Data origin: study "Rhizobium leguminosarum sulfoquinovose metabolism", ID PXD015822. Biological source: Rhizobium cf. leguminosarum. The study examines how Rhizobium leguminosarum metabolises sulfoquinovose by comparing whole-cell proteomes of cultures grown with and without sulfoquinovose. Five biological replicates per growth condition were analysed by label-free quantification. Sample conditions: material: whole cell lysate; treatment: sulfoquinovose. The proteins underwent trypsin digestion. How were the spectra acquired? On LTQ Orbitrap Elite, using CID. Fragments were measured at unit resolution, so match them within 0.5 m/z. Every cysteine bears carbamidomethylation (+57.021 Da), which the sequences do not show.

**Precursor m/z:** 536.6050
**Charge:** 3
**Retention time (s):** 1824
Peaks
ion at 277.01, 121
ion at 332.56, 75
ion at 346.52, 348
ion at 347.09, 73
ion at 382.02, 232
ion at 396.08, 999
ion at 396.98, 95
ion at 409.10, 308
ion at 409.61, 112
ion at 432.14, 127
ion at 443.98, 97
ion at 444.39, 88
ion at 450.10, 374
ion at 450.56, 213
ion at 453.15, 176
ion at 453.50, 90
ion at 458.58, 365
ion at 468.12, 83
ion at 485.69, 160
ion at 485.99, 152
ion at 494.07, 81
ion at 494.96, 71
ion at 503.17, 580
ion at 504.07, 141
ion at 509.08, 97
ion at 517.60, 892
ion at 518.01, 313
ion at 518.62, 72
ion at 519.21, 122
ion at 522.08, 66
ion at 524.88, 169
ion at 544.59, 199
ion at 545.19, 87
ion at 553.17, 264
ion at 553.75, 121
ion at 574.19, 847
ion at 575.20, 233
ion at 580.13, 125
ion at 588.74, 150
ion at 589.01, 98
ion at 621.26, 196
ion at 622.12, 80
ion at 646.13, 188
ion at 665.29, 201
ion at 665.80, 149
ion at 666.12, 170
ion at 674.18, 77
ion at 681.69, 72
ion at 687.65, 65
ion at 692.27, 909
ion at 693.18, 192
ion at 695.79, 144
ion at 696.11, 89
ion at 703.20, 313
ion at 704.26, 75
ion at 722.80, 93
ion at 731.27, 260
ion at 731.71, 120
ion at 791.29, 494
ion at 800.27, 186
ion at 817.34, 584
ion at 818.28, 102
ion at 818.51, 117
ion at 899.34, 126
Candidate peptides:
1. GHETPVAVNEAADVAK	0.99
Explained intensity: 66% | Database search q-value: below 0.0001
Interpreted peaks:
432.14,y4
503.17,y5
574.19,y6
703.20,y7
817.34,y8
409.10,y8++
458.58,y9++
522.08,b5
621.26,b6
692.27,b7
346.52,b7++
791.29,b8
396.08,b8++
453.15,b9++
553.17,b11++
588.74,b12++
646.13,b13++
695.79,b14++
731.27,b15++
674.18,b7-H2O
494.07,y10++ or a5
517.60,b10++ or y15+++
504.07,y5 13C
575.20,y6 13C
622.12,b6 13C
693.18,b7 13C
704.26,y7 13C
818.28,y8 13C